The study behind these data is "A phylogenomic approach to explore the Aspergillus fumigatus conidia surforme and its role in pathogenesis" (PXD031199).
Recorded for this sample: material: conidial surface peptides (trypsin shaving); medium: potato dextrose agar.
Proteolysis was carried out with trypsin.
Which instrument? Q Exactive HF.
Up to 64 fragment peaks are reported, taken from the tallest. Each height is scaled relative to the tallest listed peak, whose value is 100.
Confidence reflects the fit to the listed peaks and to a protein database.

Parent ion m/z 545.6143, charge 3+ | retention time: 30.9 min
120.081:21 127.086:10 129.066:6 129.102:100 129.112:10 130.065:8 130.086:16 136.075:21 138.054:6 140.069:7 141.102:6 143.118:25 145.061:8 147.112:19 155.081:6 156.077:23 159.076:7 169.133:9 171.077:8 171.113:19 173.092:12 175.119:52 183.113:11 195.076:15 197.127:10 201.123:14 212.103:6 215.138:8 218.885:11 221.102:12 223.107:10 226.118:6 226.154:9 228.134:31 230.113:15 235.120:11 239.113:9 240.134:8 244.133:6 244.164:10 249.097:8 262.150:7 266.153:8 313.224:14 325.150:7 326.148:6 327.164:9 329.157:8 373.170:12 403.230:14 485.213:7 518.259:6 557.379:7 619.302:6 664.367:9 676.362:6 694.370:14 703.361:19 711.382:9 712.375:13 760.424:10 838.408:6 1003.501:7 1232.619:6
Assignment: TQPHRAPVETDIDR [probable, 90%]
Modifications: none; Chemical formula: C68H111N23O24; Backbone bonds with an ion: 6 of 13; Residues the ladder does not order: T1-Q2, H4-E9, I12-D13
Identified fragments: 129.11 Imm-R, 175.12 y1, 212.10 b2-H2O, 230.11 b2, 327.16 b3, 403.23 y3, 518.26 y4, 619.30 y5, 703.36 y12^2